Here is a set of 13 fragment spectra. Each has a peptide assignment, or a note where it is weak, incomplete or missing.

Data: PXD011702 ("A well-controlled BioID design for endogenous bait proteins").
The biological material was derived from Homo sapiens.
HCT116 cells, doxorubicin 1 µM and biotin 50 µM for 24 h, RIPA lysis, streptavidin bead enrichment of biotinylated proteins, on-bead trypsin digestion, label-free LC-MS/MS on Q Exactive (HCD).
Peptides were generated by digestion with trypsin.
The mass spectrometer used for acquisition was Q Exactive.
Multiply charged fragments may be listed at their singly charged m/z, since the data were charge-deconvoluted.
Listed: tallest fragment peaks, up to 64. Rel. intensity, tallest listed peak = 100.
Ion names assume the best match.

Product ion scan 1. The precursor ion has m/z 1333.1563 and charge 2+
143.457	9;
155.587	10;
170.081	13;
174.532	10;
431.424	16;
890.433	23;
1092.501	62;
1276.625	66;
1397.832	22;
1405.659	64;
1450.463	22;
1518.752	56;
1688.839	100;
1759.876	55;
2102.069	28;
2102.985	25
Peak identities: 890.433 (y8), 1092.501 (y10 +SD), 1276.625 (y12 +AL), 1405.659 (y13 +E), 1518.752 (y14 +L), 1688.839 (y16 +GL), 1759.876 (y17 +A), 2102.069 (y21)
Rank 1: SYELAGGDLAGLLEALSDMGLEEGVR [90%]

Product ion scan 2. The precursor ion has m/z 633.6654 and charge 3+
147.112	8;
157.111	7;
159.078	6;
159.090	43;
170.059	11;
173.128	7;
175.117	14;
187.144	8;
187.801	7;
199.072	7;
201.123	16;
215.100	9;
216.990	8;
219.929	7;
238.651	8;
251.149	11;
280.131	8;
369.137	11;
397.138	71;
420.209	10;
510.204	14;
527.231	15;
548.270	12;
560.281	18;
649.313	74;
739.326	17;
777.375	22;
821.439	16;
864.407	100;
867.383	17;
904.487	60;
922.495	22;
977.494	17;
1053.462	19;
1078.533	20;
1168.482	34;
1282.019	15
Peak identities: 147.112 (y1 +K), 420.209 (y4 +GSE), 548.270 (y5 +Q), 649.313 (y6 +T), 777.375 (y7 +Q), 864.407 (y8 +S), 977.494 (y9 +L), 1078.533 (y10 +T), 821.439 (b8), 922.495 (b9 +T), 904.487 (b9-H2O), 173.128 (internal LS-CO), 201.123 (internal LS)
Rank 1: LPTPVNQATLSQTQGSEK [90%]

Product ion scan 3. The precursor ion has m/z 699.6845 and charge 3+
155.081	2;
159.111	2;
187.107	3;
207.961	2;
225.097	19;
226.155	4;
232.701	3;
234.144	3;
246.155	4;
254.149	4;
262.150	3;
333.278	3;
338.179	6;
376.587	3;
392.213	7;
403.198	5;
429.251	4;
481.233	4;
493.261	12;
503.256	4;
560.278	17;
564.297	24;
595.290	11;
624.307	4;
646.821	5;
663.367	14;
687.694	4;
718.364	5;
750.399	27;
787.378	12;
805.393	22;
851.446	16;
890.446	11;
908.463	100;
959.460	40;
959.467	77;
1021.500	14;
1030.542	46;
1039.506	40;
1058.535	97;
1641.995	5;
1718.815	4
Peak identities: 234.144 (y2 +SK), 392.213 (y4 +SA), 493.261 (y5 +T), 564.297 (y6 +A), 663.367 (y7 +V), 750.399 (y8 +S), 851.446 (y9 +T), 908.463 (y10 +G), 1039.506 (y11 +M), 646.821 (y14++ +PGV), 225.097 (b2 +SH), 338.179 (b3 +L), 718.364 (b7), 805.393 (b8 +S), 403.198 (b8++), 959.467 (b10 +PG), 1058.535 (b11 +V), 595.290 (b12++ +M), 890.446 (y10-H2O), 1021.500 (y11-H2O), 787.378 (b8-H2O), 1030.542 (a11), 155.081 (internal PG), 159.111 (internal SV-CO), 187.107 (internal SV), 254.149 (internal PGV)
Rank 1: SHLVHGSSPGVMGTSVATSASK [99%]

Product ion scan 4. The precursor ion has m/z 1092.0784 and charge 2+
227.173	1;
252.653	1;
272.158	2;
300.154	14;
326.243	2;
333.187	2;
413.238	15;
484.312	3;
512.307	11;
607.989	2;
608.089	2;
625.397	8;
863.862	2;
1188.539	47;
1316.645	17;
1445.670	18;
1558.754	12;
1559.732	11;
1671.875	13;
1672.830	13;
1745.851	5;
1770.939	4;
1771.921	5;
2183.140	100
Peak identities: 333.187 (y3 +SAR), 1188.539 (y9), 1316.645 (y10 +K), 1445.670 (y11 +E), 1558.754 (y12 +I), 1671.875 (y13 +I), 1770.939 (y14 +V), 300.154 (b3 +GEI), 413.238 (b4 +L), 512.307 (b5 +V), 625.397 (b6 +I), 272.158 (a3), 484.312 (a5), 2183.140 (parent), 227.173 (internal IL), 326.243 (internal ILV)
Rank 1: GEILVIIEKPEEQWWSAR [90%]

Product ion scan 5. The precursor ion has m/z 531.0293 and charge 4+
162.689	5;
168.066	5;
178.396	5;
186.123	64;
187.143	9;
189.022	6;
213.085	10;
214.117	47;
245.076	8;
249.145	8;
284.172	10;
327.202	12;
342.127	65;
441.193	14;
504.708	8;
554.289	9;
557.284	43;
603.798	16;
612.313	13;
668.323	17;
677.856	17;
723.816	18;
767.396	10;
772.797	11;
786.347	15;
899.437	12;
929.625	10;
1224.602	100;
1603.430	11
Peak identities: 284.172 (y2 +HK), 786.347 (y6), 899.437 (y7 +L), 557.284 (y9++ +TL), 677.856 (y11++ +LQ), 214.117 (b2 +NV), 327.202 (b3 +I), 668.323 (b6 +PDE), 767.396 (b7 +V), 1224.602 (y10-NH3), 612.313 (y10-H2O++), 186.123 (a2), 213.085 (internal PD), 245.076 (internal DE), 342.127 (internal PDE)
Rank 1: NVIPDEVLQTLLDHYSHK [90%]

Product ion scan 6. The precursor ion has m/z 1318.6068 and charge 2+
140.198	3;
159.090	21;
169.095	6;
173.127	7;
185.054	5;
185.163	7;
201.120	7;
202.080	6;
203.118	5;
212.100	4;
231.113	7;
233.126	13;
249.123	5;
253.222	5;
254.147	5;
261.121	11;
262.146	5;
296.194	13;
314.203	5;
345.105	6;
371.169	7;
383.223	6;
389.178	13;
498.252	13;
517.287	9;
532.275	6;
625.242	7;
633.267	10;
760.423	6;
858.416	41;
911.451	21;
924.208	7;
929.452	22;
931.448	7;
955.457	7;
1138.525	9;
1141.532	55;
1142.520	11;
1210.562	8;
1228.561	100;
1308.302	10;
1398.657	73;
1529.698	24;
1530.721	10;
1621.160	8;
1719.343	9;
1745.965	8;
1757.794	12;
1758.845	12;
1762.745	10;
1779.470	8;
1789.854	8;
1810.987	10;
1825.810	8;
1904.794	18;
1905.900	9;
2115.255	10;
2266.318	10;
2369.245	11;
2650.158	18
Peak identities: 517.287 (y5), 858.416 (y8 +PED), 929.452 (y9 +A), 1141.532 (y11 +PD), 1228.561 (y12 +S), 1398.657 (y14 +GL), 1529.698 (y15 +M), 1757.794 (y17 +DL), 231.113 (b2 +MV), 911.451 (y9-H2O), 1210.562 (y12-H2O), 203.118 (a2), 169.095 (internal AP), 173.127 (internal LS-CO), 201.120 (internal LS), 371.169 (internal PSW), 625.242 (internal PDAPED), 159.090 (imm(W))
Rank 1: MVMPSWFDLMGLSPDAPEDEAGIK [90%]

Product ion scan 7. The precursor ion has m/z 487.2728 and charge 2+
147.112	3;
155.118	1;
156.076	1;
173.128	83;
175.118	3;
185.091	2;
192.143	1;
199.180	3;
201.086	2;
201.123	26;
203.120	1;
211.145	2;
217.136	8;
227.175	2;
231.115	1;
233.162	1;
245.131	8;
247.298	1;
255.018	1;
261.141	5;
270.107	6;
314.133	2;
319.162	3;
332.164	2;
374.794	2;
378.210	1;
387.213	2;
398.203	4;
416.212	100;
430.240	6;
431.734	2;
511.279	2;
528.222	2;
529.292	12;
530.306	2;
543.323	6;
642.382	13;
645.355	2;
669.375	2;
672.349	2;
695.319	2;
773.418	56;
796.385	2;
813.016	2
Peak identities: 147.112 (y1 +K), 319.162 (y3 +GD), 416.212 (y4 +P), 529.292 (y5 +I), 642.382 (y6 +L), 773.418 (y7 +M), 387.213 (y7++), 201.123 (b2 +TV), 332.164 (b3 +M), 398.203 (y4-H2O), 511.279 (y5-H2O), 378.210 (y7-H2O++), 173.128 (a2), 199.180 (internal LI-CO), 203.120 (internal VM-CO), 211.145 (internal IP), 217.136 (internal ML-CO), 227.175 (internal LI), 231.115 (internal VM), 245.131 (internal ML), 270.107 (internal PGD)
Rank 1: TVMLIPGDK [99%]

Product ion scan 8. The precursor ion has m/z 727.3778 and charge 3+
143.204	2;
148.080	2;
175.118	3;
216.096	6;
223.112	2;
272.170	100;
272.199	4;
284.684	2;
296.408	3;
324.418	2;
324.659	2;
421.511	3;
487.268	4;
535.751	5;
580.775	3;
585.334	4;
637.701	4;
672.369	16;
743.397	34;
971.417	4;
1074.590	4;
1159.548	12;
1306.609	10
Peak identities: 175.118 (y1 +R), 272.170 (y2 +P), 487.268 (y9++), 585.334 (y11-H2O++)
Rank 1: ETRSEYNITITITDLGTPR [60%]

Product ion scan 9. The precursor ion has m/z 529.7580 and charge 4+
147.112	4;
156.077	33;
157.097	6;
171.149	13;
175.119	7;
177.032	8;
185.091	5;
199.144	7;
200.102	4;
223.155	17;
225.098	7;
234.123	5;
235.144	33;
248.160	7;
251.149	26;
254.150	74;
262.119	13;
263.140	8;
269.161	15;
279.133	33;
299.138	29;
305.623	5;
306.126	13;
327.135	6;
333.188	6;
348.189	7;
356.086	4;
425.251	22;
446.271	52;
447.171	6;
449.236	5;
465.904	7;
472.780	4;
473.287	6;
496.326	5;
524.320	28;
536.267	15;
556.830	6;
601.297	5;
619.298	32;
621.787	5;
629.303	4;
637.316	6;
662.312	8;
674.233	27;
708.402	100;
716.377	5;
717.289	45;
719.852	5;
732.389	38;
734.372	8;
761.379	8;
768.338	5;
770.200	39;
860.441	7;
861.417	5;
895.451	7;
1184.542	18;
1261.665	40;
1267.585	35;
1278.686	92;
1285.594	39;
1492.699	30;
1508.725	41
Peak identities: 147.112 (y1 +K), 348.189 (y4 +GGS), 449.236 (y5 +T), 536.267 (y6 +S), 637.316 (y7 +T), 734.372 (y8 +P), 185.091 (b2 +SP), 1184.542 (b11), 1285.594 (b12 +T), 619.298 (y7-H2O), 1267.585 (b12-H2O), 157.097 (a2)
Rank 1: SPSHSSSNRPFTPPTSTGGSK [90%]

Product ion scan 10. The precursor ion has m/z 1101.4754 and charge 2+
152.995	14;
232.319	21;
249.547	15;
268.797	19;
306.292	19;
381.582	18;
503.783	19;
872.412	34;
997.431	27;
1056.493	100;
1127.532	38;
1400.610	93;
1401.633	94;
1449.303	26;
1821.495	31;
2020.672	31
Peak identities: 872.412 (y8), 1056.493 (y10 +PS), 1127.532 (y11 +A), 1400.610 (y14 +SAD)
Rank 1: TDDQENVSADAPSPAQENGEK [60%]

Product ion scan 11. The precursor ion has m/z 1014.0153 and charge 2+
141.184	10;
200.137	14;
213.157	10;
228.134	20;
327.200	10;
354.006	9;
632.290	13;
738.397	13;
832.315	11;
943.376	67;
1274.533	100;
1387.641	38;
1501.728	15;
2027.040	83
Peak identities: 943.376 (y8), 1274.533 (y11 +SML), 1387.641 (y12 +L), 228.134 (b2 +NI), 327.200 (b3 +V), 200.137 (a2), 213.157 (internal IV)
Rank 1: NIVSLLLSMLGHDEDNTR [90%]

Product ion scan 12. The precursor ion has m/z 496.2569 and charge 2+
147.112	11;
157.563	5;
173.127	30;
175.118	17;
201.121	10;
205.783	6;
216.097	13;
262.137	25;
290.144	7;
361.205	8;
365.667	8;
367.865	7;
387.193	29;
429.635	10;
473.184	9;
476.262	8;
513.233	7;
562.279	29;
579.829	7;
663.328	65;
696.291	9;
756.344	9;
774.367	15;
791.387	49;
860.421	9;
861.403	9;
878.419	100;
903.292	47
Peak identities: 147.112 (y1 +K), 262.137 (y2 +D), 361.205 (y3 +V), 562.279 (y5 +SN), 663.328 (y6 +T), 791.387 (y7 +Q), 878.419 (y8 +S), 201.121 (b2 +LS), 774.367 (y7-NH3), 387.193 (y7-H2O++), 173.127 (a2), 216.097 (internal SQ)
Rank 1: LSQTSNVDK [99%]

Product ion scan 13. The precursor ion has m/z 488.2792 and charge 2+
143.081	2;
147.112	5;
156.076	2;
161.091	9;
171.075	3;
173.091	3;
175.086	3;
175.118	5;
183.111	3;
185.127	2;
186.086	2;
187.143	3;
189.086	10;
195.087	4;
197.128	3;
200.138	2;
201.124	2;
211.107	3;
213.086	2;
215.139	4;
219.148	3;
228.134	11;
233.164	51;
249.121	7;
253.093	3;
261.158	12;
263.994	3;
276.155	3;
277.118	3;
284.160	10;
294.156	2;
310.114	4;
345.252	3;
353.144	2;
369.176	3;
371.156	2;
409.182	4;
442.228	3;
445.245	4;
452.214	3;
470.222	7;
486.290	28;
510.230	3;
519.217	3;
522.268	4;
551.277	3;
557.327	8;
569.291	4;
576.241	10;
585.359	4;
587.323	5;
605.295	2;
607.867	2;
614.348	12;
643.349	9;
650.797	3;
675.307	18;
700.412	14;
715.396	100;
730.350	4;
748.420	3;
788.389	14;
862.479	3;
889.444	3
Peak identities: 147.112 (y1 +K), 276.155 (y2 +E), 486.290 (y4 +PL), 585.359 (y5 +V), 748.420 (y6 +Y), 862.479 (y7 +N), 228.134 (b2 +LN), 587.323 (b5 +YVP), 700.412 (b6 +L), 211.107 (b2-NH3), 200.138 (a2)
Rank 1: LNYVPLEK [99%]